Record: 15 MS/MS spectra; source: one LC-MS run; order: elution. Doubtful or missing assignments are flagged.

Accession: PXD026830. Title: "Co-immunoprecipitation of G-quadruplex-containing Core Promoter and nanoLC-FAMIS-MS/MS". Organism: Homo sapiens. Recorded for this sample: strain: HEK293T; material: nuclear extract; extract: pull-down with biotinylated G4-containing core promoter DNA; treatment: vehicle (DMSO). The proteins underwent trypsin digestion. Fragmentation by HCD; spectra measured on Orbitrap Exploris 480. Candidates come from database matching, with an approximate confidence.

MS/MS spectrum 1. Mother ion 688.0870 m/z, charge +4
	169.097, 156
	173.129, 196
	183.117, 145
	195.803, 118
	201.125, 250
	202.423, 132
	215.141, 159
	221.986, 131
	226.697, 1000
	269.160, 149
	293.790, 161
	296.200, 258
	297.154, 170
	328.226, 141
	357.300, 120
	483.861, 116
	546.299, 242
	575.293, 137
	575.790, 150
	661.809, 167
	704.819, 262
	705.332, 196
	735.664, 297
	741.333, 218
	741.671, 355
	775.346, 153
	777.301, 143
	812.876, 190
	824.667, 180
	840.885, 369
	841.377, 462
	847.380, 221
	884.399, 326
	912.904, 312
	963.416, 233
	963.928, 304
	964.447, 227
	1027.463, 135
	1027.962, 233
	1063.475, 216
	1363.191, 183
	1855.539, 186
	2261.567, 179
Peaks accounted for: 546.299 -> y4+, 847.380 -> y7+, 704.819 -> y13++, 840.885 -> y17++, 884.399 -> y18++, 912.904 -> y19++, 963.416 -> y20++, 1027.463 -> y22++, 741.333 -> y24+++, 201.125 -> b2+, 775.346 -> y15-NH3++, 296.200 -> b3-H2O+, 173.129 -> a2+, 297.154 -> int PAGA, 328.226 -> int TLL, 741.671 -> y24+++ 13C, 1027.962 -> y22++ 13C
Sequence: VTLLTPAGATGSGGGTSGDSSKGEDKQDR (confidence 90%)
Taxon: Homo sapiens; Precursor neutral mass: 2748.319 Da

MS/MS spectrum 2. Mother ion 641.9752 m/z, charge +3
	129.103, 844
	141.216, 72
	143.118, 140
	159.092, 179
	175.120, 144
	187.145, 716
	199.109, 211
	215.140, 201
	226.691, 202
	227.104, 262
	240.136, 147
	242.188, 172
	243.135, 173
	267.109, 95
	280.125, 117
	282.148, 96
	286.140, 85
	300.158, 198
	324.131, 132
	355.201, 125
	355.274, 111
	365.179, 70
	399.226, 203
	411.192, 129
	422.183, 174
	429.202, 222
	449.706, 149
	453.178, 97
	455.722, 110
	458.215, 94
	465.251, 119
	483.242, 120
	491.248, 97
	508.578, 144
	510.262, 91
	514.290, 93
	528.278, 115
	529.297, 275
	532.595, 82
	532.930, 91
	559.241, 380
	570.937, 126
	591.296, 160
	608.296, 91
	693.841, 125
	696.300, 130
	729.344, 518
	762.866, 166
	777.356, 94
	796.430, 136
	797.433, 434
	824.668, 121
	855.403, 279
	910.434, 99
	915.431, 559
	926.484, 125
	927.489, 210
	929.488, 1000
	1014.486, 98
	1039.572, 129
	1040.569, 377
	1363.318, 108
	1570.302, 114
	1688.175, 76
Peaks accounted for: 175.120 -> y1+, 422.183 -> y3+, 559.241 -> y4+, 280.125 -> y4++, 729.344 -> y6+, 365.179 -> y6++, 915.431 -> y7+, 458.215 -> y7++, 1014.486 -> y8+, 693.841 -> y11++, 855.403 -> y14++, 608.296 -> y15+++, 215.140 -> b2+, 910.434 -> b8+, 455.722 -> b8++, 449.706 -> y7-NH3++, 187.145 -> a2+, 300.158 -> int LDA, 324.131 -> int DAH, 453.178 -> int DAHE, 159.092 -> immonium W
Sequence: TLDAHEDKVWGLHC(+57.02)SR (confidence 99%)
Taxon: Homo sapiens; Precursor neutral mass: 1922.904 Da

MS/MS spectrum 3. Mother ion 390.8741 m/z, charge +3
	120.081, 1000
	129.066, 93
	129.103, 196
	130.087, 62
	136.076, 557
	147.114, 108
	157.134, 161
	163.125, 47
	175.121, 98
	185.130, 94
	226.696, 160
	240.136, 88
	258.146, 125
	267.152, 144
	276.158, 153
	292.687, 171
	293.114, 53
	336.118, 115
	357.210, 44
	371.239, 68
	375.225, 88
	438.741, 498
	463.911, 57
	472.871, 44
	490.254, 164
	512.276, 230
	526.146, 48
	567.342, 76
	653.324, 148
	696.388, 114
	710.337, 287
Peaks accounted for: 175.121 -> y1+, 371.239 -> y3+, 292.687 -> y5++, 357.210 -> y6++, 438.741 -> y7++, 512.276 -> y8++, 567.342 -> y5-NH3+, 696.388 -> y6-NH3+, 267.152 -> a2+, 293.114 -> int YE, 120.081 -> immonium F, 136.076 -> immonium Y
Sequence: FFYEGRPVR (confidence 99%)
Taxon: Homo sapiens; Precursor neutral mass: 1169.600 Da

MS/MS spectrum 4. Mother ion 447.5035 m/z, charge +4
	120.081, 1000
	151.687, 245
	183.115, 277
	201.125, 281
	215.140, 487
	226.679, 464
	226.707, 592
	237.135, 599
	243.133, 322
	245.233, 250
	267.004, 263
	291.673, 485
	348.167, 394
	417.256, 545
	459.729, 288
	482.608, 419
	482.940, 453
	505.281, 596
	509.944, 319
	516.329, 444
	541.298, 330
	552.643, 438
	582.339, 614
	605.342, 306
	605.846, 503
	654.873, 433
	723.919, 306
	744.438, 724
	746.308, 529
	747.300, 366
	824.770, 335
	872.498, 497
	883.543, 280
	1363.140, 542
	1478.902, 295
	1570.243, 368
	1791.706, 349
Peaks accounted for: 417.256 -> y3+, 516.329 -> y4+, 744.438 -> y6+, 872.498 -> y7+, 505.281 -> y8++, 605.342 -> y10++, 654.873 -> y11++, 482.608 -> y12+++, 243.133 -> b2+, 215.140 -> a2+, 482.940 -> y12+++ 13C
Sequence: LEVHVSLHQDLVNRK (confidence 99%)
Taxon: Homo sapiens; Precursor neutral mass: 1785.985 Da

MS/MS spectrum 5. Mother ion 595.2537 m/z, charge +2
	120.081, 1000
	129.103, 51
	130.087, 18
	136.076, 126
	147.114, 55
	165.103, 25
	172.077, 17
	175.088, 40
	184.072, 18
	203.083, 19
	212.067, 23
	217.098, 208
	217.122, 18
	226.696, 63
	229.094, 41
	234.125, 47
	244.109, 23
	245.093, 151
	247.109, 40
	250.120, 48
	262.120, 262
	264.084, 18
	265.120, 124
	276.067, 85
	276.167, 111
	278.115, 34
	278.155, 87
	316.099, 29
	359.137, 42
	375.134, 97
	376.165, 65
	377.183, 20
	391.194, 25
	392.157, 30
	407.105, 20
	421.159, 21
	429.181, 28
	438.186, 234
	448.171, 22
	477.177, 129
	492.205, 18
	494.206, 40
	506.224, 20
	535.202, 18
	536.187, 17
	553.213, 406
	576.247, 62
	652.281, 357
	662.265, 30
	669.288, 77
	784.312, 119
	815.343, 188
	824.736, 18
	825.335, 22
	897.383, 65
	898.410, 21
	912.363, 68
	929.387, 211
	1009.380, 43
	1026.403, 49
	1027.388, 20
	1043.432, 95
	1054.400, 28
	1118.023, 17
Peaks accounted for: 276.167 -> y2+, 391.194 -> y3+, 506.224 -> y4+, 669.288 -> y5+, 784.312 -> y6+, 1043.432 -> y8-NH3+, 265.120 -> a2+, 136.076 -> immonium Y
Sequence: EYLDYDDTR (confidence 90%)
Taxon: Homo sapiens; Precursor neutral mass: 1188.493 Da

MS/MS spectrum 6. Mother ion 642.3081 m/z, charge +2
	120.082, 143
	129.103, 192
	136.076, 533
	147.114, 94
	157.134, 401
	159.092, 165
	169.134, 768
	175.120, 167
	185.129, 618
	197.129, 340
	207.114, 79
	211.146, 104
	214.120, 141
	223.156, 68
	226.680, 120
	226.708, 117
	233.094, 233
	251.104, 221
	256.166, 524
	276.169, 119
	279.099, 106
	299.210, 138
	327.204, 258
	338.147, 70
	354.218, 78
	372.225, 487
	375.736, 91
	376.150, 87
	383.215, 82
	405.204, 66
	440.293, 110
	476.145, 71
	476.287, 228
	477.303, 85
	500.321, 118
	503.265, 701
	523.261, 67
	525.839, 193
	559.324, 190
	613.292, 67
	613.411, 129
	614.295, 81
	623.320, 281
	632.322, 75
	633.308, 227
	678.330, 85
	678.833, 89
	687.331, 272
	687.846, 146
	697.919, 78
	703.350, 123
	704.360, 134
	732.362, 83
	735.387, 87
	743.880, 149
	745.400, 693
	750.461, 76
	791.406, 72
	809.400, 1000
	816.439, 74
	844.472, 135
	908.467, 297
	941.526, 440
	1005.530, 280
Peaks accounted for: 175.120 -> y1+, 276.169 -> y2+, 476.287 -> y4+, 623.320 -> y5+, 809.400 -> y6+, 405.204 -> y6++, 908.467 -> y7+, 1005.530 -> y8+, 503.265 -> y8++, 279.099 -> b2+, 376.150 -> b3+, 559.324 -> y5-CH4SO+, 745.400 -> y6-CH4SO+, 844.472 -> y7-CH4SO+, 941.526 -> y8-CH4SO+, 251.104 -> a2+, 633.308 -> precursor-H2O++, 136.076 -> immonium Y, 159.092 -> immonium W
Sequence: YDPVWM(+15.99)TVTR (confidence 99%)
Taxon: Homo sapiens; Precursor neutral mass: 1282.602 Da

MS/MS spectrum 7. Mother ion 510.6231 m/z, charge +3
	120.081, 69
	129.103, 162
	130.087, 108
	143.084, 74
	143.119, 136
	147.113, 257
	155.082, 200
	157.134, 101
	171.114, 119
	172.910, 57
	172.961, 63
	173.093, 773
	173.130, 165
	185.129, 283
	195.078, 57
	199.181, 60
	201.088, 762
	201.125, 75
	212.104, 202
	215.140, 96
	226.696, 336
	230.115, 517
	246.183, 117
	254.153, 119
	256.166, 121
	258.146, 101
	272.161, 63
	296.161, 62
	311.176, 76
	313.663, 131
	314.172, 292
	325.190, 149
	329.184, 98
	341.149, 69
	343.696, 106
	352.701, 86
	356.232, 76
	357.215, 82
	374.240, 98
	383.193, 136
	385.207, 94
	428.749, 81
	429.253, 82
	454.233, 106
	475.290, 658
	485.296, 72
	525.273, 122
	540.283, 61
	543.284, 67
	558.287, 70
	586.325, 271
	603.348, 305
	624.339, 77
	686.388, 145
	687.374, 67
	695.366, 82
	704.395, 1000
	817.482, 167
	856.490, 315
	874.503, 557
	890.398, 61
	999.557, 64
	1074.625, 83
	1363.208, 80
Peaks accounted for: 147.113 -> y1+, 246.183 -> y2+, 374.240 -> y3+, 475.290 -> y4+, 603.348 -> y5+, 704.395 -> y6+, 352.701 -> y6++, 817.482 -> y7+, 874.503 -> y8+, 1074.625 -> y10+, 201.088 -> b2+, 314.172 -> b3+, 385.207 -> b4+, 543.284 -> b6+, 129.103 -> y1-H2O+, 130.087 -> y1-NH3+, 356.232 -> y3-H2O+, 357.215 -> y3-NH3+, 586.325 -> y5-NH3+, 686.388 -> y6-H2O+, 687.374 -> y6-NH3+, 343.696 -> y6-H2O++, 856.490 -> y8-H2O+, 428.749 -> y8-H2O++, 485.296 -> y9-H2O++, 296.161 -> b3-H2O+, 525.273 -> b6-H2O+, 695.366 -> b8-H2O+, 173.093 -> a2+, 143.084 -> int AA, 143.119 -> int LG-CO, 157.134 -> int LA-CO, 171.114 -> int LG, 173.130 -> int SL-CO, 185.129 -> int LA, 201.125 -> int SL, 212.104 -> int TQ-H2O, 215.140 -> int LT, 230.115 -> int TQ, 254.153 -> int ASL-H2O, 256.166 -> int LAA, 258.146 -> int SLG, 272.161 -> int ASL, 329.184 -> int TQV, 429.253 -> y8-H2O++ 13C
Sequence: AELAASLGLTQTQVK (confidence 99%)
Precursor neutral mass: 1528.847 Da

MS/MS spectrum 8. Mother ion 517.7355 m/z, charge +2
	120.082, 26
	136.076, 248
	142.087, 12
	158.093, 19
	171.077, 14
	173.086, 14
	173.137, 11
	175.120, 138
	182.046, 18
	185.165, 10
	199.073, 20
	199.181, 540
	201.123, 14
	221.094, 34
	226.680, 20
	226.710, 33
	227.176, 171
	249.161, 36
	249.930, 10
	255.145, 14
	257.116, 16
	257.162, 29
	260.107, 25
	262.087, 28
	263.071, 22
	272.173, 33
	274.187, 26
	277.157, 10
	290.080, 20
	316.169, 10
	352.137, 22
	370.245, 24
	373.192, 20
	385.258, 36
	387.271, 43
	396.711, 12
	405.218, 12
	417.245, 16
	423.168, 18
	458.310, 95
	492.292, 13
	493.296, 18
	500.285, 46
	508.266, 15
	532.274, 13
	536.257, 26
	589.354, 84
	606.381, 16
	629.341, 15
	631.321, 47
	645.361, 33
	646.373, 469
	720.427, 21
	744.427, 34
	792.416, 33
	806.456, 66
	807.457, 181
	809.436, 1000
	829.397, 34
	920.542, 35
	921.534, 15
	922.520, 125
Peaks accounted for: 175.120 -> y1+, 272.173 -> y2+, 385.258 -> y3+, 500.285 -> y4+, 631.321 -> y5+, 316.169 -> y5++, 142.087 -> b1+, 257.116 -> b2+, 158.093 -> y1-NH3+, 255.145 -> y2-NH3+, 829.397 -> y7-CH4SO+
Sequence: (+42.01)-VDM(+15.99)MDLPR (confidence 85%)
Taxon: Homo sapiens; Precursor neutral mass: 1033.456 Da
Probably mixed in: LLYGMALVR, charge 2, m/z 518.30; its peaks: 227.176 -> b2+, 274.187 -> y2+, 387.271 -> y3+, 458.310 -> y4+, 589.354 -> y5+, 646.373 -> y6+, 809.436 -> y7+, 922.520 -> y8+

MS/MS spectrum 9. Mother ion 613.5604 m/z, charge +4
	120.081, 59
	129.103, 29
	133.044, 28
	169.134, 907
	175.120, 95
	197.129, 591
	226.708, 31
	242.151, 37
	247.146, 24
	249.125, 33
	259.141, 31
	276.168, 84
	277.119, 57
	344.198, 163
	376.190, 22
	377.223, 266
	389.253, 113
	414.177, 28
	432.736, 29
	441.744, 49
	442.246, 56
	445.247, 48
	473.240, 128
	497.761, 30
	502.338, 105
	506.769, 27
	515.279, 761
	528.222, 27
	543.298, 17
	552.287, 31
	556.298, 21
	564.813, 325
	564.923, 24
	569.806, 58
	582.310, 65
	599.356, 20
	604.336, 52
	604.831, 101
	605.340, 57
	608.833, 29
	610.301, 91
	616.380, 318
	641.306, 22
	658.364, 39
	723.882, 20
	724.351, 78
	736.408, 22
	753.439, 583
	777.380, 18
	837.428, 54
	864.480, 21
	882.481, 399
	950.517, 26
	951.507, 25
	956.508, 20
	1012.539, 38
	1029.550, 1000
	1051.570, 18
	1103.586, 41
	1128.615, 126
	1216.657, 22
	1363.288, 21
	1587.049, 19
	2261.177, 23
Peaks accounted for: 605.340 -> y5+, 956.508 -> y8+, 1103.586 -> y9+, 552.287 -> y9++, 1216.657 -> y10+, 608.833 -> y10++, 658.364 -> y11++, 723.882 -> y12++, 242.151 -> b2+, 129.103 -> y1-H2O+, 344.198 -> y6-NH3++, 120.081 -> immonium F, 133.044 -> immonium C(cam)
Sequence: LQTSLTC(+57.02)NSMVLFDHVGC(+57.02)LKK (confidence 90%)
Taxon: Homo sapiens; Precursor neutral mass: 2450.212 Da

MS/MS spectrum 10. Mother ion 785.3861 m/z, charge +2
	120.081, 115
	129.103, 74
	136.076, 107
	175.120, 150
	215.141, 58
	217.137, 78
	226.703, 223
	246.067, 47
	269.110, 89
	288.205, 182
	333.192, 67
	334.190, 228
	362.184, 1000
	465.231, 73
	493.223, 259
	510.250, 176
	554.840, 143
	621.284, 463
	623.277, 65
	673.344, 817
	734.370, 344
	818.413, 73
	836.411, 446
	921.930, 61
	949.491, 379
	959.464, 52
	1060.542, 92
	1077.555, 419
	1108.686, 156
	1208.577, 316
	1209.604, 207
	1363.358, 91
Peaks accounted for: 175.120 -> y1+, 333.192 -> y3+, 673.344 -> y6+, 836.411 -> y7+, 949.491 -> y8+, 1077.555 -> y9+, 362.184 -> b3+, 493.223 -> b4+, 621.284 -> b5+, 734.370 -> b6+, 334.190 -> a3+, 465.231 -> a4+, 269.110 -> int HM, 510.250 -> int LHMQ, 136.076 -> immonium Y
Sequence: (-17.03)-QLHMQLYPGWSAR (confidence 99%)
Precursor neutral mass: 1568.758 Da

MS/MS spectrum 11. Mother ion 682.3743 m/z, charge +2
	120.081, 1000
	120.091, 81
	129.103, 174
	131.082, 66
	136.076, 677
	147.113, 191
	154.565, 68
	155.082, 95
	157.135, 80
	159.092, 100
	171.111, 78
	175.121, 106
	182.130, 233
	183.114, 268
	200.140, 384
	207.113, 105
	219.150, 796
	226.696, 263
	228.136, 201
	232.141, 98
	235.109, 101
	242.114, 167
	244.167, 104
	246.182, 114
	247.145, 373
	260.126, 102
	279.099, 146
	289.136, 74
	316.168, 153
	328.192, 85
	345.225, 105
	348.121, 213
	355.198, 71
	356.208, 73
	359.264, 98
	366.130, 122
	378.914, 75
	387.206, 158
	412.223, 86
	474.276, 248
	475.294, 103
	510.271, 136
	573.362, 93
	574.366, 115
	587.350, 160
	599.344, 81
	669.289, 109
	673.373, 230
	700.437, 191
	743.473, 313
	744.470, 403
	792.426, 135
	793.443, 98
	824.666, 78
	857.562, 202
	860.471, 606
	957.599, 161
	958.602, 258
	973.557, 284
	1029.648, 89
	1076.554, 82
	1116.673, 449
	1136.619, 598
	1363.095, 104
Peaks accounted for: 175.121 -> y1+, 232.141 -> y2+, 345.225 -> y3+, 474.276 -> y4+, 587.350 -> y5+, 700.437 -> y6+, 860.471 -> y7+, 973.557 -> y8+, 1136.619 -> y9+, 228.136 -> b2+, 200.140 -> a2+, 673.373 -> precursor-H2O++, 387.206 -> int LC(+57.02)L, 136.076 -> immonium Y
Sequence: QVYLC(+57.02)LLEIGR (confidence 99%)
Taxon: Homo sapiens; Precursor neutral mass: 1362.734 Da

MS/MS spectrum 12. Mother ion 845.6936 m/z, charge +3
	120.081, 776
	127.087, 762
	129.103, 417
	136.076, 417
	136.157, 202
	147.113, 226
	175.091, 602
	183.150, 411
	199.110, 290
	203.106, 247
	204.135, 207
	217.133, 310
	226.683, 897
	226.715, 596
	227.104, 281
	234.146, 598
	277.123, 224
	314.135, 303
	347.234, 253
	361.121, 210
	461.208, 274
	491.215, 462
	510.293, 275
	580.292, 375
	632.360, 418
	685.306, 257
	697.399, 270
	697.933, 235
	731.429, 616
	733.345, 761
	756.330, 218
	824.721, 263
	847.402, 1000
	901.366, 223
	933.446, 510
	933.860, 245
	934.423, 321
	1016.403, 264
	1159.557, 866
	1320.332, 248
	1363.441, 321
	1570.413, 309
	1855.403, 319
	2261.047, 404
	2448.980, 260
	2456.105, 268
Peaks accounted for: 147.113 -> y1+, 204.135 -> y2+, 491.215 -> y5+, 733.345 -> y7+, 933.446 -> y9+, 1159.557 -> y11+, 685.306 -> b6+, 756.330 -> b7+, 1016.403 -> b9+, 129.103 -> y1-H2O+, 314.135 -> int PSE, 361.121 -> int GGMD
Sequence: APSENWAMEGGMDPESLLEGDDGK (confidence 90%)
Taxon: Homo sapiens; Precursor neutral mass: 2534.059 Da

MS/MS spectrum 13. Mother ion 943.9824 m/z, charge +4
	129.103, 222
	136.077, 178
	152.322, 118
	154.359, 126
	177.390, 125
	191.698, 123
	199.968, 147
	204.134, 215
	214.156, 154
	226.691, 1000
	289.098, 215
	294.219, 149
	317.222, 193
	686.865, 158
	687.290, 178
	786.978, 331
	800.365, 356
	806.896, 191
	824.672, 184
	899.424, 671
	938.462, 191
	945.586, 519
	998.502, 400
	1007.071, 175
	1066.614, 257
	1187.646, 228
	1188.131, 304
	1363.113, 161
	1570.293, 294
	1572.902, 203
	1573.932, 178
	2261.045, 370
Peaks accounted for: 204.134 -> y2+, 317.222 -> y3+, 1066.614 -> y10+, 786.978 -> y15++, 1187.646 -> y22++, 687.290 -> b6+, 800.365 -> b7+, 899.424 -> b8+, 998.502 -> b9+, 129.103 -> y1-H2O+, 136.077 -> immonium Y
Sequence: HTFGEDLVVC(+57.02)QIGMSSYEFPPALKPPEDLVVLGK (confidence 60%)
Precursor neutral mass: 3771.900 Da

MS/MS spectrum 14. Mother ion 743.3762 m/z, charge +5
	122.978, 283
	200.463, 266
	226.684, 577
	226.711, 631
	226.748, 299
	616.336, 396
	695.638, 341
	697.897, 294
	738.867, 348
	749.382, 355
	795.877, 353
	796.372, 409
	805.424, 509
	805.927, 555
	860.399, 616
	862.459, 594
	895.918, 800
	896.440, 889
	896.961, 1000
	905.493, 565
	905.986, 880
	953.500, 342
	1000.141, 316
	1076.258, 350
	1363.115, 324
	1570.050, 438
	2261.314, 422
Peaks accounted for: 616.336 -> y10++, 795.877 -> y13++, 860.399 -> y14++, 895.918 -> y15++, 805.424 -> b14++, 905.493 -> b16++, 896.961 -> b16-NH3++, 796.372 -> y13++ 13C, 805.927 -> b14++ 13C, 905.986 -> b16++ 13C
Sequence: KPGGFDISLFYRDIISIAEDEDLRVHFEESSK (confidence 60%)
Precursor neutral mass: 3711.845 Da

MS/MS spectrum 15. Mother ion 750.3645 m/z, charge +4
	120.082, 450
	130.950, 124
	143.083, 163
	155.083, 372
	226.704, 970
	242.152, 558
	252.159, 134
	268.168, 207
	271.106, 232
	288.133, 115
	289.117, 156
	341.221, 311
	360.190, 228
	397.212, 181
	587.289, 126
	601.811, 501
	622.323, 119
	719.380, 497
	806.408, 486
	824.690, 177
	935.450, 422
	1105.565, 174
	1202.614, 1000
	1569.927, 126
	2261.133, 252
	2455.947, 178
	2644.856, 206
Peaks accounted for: 622.323 -> y5+, 719.380 -> y6+, 360.190 -> y6++, 806.408 -> y7+, 935.450 -> y8+, 1105.565 -> y10+, 1202.614 -> y11+, 601.811 -> y11++, 143.083 -> b2+, 242.152 -> b3+, 341.221 -> b4+, 155.083 -> int PG, 268.168 -> int IPG, 271.106 -> int SNS-H2O, 289.117 -> int SNS, 397.212 -> int PGIE, 120.082 -> immonium F
Sequence: AAVVLC(+57.02)MDVGFTMSNSIPGIESPFEQAK (confidence 90%)
Taxon: Homo sapiens; Precursor neutral mass: 2997.429 Da